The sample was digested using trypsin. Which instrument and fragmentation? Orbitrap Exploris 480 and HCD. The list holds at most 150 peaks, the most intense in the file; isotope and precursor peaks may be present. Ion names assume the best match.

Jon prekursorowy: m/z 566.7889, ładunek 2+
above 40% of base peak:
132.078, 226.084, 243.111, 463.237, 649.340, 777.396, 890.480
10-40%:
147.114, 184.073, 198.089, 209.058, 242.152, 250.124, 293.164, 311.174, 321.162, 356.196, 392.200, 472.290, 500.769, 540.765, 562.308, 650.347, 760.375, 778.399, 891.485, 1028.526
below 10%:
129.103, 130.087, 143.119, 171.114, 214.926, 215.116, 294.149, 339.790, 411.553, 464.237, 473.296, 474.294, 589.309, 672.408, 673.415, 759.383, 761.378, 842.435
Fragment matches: 147.11 is y1, 250.12 is y2, 321.16 is y3, 392.20 is y4, 463.24 is y5, 562.31 is y6, 649.34 is y7, 777.40 is y8, 890.48 is y9, 243.11 is b2, 356.20 is b3, 129.10 is y1-H2O, 130.09 is y1-NH3, 759.38 is y8-H2O, 760.38 is y8-NH3, 500.77 is y10-H2O++, 226.08 is b2-NH3, 215.12 is a2, 143.12 is internal VA-CO, 171.11 is internal VA, 242.15 is internal QL, 464.24 is y5 iso1, 650.35 is y7 iso1, 761.38 is y8-NH3 iso1, 778.40 is y8 iso1, 891.49 is y9 iso1
Suggested sequence: NQLQSVAAACK
Reliability: high
Molecular formula: C46H81N15O16S | Theoretical neutral mass: 1131.5706 Da | Precursor error: -6.5 ppm | Matched intensity: 71% | Bond coverage: 9 of 10 | Neutral mass: 1131.563 Da